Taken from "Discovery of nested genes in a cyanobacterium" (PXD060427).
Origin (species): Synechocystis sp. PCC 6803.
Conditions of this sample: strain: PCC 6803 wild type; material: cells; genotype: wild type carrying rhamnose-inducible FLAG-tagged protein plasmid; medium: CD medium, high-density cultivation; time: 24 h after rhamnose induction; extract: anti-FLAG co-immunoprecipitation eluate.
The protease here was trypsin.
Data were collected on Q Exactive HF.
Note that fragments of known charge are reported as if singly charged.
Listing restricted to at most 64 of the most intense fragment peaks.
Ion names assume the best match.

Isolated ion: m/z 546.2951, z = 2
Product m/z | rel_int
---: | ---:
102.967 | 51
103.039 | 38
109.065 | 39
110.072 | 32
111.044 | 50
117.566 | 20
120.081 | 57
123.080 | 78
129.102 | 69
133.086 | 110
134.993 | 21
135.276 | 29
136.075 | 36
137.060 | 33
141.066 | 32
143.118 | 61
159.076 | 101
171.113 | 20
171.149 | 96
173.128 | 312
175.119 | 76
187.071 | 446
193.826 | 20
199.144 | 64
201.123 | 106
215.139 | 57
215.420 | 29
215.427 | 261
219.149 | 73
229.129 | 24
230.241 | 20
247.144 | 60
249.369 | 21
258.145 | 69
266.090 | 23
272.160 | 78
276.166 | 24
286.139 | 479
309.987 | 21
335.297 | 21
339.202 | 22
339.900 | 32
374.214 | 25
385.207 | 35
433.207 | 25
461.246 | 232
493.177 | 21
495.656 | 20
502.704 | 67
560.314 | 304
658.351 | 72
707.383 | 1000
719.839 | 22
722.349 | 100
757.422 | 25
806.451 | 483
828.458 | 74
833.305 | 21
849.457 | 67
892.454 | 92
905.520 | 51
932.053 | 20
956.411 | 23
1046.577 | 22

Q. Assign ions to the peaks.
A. y1 +R (175.119), y3 +QA (374.214), y4 +S (461.246), y5 +V (560.314), y6 +F (707.383), y7 +V (806.451), y8 +V (905.520), b2 +GE (187.071), b3 +V (286.139), b4 +V (385.207), y2-NH3 (229.129), a2 (159.076), a3 (258.145), internal VV-CO (171.149), internal VV (199.144), internal VF-CO (219.149), internal VF (247.144), imm F (120.081)

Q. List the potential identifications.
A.
1. GEVVFVSQAR (very strong)